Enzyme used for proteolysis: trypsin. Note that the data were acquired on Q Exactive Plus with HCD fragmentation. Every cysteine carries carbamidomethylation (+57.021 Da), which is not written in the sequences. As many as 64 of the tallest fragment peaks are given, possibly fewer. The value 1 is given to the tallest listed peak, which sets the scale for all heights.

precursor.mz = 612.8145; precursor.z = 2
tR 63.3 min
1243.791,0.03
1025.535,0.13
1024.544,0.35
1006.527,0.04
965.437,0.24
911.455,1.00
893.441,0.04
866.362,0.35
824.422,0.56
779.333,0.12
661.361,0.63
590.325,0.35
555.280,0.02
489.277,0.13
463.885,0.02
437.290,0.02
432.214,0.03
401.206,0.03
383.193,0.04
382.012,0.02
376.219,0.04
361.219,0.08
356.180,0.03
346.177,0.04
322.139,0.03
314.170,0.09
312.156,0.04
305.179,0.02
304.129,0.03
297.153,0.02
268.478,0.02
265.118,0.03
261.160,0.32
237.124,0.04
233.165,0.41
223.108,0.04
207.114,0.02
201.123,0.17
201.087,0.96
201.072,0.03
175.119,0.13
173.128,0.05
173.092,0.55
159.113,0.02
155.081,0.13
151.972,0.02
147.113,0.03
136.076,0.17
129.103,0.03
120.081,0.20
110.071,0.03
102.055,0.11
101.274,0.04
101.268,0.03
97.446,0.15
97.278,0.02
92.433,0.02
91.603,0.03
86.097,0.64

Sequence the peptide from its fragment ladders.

The precursor, m/z 612.8145 with charge state 2+, has neutral mass 1223.614 Da.

y ladder from the C-terminus, baseline water + proton = 19.018:
y1 175.119: +156.101 = R
y3 361.219: +186.100 = a mass that would fit S + V
y4 489.277: +128.058 = Q
y5 590.325: +101.048 = T
y6 661.361: +71.036 = A
y7 824.422: +163.061 = Y
y8 911.455: +87.033 = S
y9 1024.544: +113.089 = L/I
Gap between the last y ion and the whole peptide (MH+): 200.08 = a mass that would fit A + E

b-ion ladder, read starting at the N-terminus, from a single proton (1.007):
b2 201.087: +200.080 = a mass that would fit A + E
b3 314.170: +113.083 = L/I
b4 401.206: +87.036 = S

These steps get as far as <gap 200.080>LSYATQ<gap 186.100>R, leaving the gaps open. I and L are not distinguished.

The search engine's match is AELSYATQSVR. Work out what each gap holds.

200.080 Da is AE, whose residues add up to 200.080.
186.100 Da is SV, whose residues add up to 186.100.
Total: 1223.615 Da calculated, 1223.614 Da from the precursor.

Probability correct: 0.99
Marked peaks:
ion	m/z
imm. L/I	86.097
imm. E	102.055
imm. Y	136.076
a(2)	173.092
LS-CO internal	173.128
y(1)	175.119
b(2)	201.087
LS internal	201.123
SYA-H2O internal	304.129
b(3)	314.170
SYA internal	322.139
y(3)	361.219
b(4)-H2O	383.193
b(4)	401.206
y(4)	489.277
y(5)	590.325
y(6)	661.361
y(7)	824.422
y(8)-H2O	893.441
y(8)	911.455
y(9)-H2O	1006.527
y(9)	1024.544
Probable co-eluting peptide: LFVSGACDASAK/2 at m/z 613.30, with y(1) 147.113, b(2) 261.160, y(3) 305.179, y(4) 376.219, y(8) 779.333, y(9) 866.362, y(10) 965.437